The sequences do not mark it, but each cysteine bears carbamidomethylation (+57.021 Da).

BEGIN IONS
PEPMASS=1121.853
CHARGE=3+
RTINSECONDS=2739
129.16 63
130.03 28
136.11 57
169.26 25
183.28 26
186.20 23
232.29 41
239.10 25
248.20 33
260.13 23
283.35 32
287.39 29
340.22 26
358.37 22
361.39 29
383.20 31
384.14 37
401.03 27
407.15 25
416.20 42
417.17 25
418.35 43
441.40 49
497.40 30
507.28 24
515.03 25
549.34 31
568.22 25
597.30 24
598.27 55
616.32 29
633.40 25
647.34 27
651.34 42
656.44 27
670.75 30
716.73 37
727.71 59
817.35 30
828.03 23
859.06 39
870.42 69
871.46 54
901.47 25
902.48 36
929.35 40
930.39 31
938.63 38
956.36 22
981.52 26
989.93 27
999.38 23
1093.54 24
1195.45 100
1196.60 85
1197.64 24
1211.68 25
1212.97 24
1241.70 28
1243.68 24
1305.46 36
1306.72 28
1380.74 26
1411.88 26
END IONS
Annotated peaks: Y immonium = 136.11, y2 = 232.29, y6²⁺ = 407.15, y3 = 418.35, y4 = 549.34, y5-NH3 = 633.40, b12²⁺ = 670.75, y7 = 870.42, a9 = 901.47, b9 = 929.35, y8-H2O = 981.52, y8 = 999.38, y10 = 1195.45, y10 isotope = 1196.60, a11 = 1211.68, y12 = 1380.74, b13 = 1411.88
Putative peptide: GSASNNREIYFTATGQATNNAPVEGYTMWGR
Confidence: 90%
Modified residues: none | Chemical formula: C144H215N43O49S | Calculated mass: 3362.5375 Da | Share of listed intensity explained: 32% | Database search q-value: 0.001 | Neutral mass: 3362.537 Da | Stretches of unproven order: G1-I9, Y10-T12, T14-N19, N20-A21, P22-V23, Y26-T27, G30-R31

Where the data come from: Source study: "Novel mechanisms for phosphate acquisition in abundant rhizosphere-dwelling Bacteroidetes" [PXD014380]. The sample originates from Flavobacterium sp. 316. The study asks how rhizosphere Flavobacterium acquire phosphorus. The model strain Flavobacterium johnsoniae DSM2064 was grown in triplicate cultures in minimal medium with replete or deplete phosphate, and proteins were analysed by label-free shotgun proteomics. The sample: strain: DSM2064 (UW101); treatment: phosphate deplete; dose: 50 µM KH2PO4; medium: Minimal A medium with glucose. The peptides result from digestion with trypsin. Note that the instrument was Orbitrap Fusion ETD. Fragments were measured at unit resolution, so match them within 0.5 m/z.